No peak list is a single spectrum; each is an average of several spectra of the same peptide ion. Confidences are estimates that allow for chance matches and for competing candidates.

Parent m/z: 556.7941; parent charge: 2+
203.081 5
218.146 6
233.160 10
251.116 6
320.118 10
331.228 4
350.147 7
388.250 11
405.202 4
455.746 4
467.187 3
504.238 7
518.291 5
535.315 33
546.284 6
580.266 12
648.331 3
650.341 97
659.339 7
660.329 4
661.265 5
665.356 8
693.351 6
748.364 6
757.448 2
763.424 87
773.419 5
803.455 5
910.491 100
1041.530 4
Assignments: {"y_8": 910.491, "y_6": 650.341, "y_7": 763.424, "y_5": 535.315, "y_4": 388.250, "int. DFG": 320.118, "b_3": 350.147, "y_2": 218.146, "y_5-NH3": 518.291, "b_2": 203.081, "y_8 2+": 455.746, "y_9": 1041.530, "y_3": 331.228}
Match: AMFIDFGLAK - secure, 99%
Modifications: none | Elemental formula: C53H81N11O13S | Theoretical neutral mass: 1111.5736 Da | Bonds covered: 8 of 9 | Order taken from the database: A9-K10

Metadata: The sample was sourced from Zea mays. MS/MS fragmentation: CID.